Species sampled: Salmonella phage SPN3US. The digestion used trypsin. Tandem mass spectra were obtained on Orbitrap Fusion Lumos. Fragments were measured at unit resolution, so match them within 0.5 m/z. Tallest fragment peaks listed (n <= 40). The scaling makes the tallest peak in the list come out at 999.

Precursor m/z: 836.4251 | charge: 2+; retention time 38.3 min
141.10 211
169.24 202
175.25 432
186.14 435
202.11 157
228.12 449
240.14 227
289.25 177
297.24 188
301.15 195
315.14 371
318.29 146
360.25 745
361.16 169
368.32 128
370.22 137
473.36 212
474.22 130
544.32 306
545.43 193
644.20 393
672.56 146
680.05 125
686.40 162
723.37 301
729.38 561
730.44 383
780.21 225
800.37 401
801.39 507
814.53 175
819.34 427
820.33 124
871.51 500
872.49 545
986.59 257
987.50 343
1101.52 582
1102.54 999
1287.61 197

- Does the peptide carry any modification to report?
  Yes, it is modified: carbamidomethylation on K5.

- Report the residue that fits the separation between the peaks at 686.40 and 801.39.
  The step is 114.99; aspartate (D) has residue mass 115.03 and matches it.

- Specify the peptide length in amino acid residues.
  Number of residues: 16.

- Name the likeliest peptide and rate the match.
  INSAK(+57.02)DDAAGQAIANR
Probability correct: 90%

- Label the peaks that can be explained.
  175.25 y1 | 228.12 b2 | 289.25 y2 | 297.24 b3-H2O | 315.14 b3 | 360.25 y3 | 361.16 y3 13C | 368.32 b4-H2O | 473.36 y4 | 544.32 y5 | 644.20 y12²⁺ | 672.56 y6 | 686.40 b6 | 729.38 y7 | 780.21 y15²⁺ | 800.37 y8 | 801.39 b7 | 871.51 y9 | 872.49 b8 | 986.59 y10 | 1101.52 y11

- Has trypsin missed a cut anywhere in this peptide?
  None were missed.

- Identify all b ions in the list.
  b2, b3, b6, b7 and b8.